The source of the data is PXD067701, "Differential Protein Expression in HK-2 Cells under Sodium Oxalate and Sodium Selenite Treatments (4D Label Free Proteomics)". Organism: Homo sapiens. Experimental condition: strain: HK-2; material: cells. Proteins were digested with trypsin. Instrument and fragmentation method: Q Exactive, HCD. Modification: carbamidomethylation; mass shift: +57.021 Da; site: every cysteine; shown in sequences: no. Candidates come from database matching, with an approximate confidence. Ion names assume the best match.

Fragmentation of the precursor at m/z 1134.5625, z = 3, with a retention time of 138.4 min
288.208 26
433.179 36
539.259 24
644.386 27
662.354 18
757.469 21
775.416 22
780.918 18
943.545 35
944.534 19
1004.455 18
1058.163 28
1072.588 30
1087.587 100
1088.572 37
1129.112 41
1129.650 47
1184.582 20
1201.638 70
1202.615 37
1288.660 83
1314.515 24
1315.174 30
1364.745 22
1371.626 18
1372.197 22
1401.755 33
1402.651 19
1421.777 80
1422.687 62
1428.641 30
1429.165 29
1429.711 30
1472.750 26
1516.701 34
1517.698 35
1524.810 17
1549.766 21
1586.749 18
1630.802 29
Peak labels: 288.208 [y2]; 433.179 [b4]; 644.386 [y5]; 757.469 [y6]; 775.416 [y12++]; 943.545 [y7]; 1072.588 [y8]; 1201.638 [y9]
Candidates: {"MVSDINNGWQHLEQAEKGYEEWLLNEIR": "good, 90%"}
Monoisotopic mass: 3400.6146 Da
Precursor error: +15.0 ppm
Intensity explained: 20%
Source protein: Alpha-actinin-4 (ACTN4, O43707)
Taxon: Homo sapiens
Measured neutral mass: 3400.666 Da
Stretches of unproven order: M1-D4, I5-E16, K17-Y19, L24-E26, I27-R28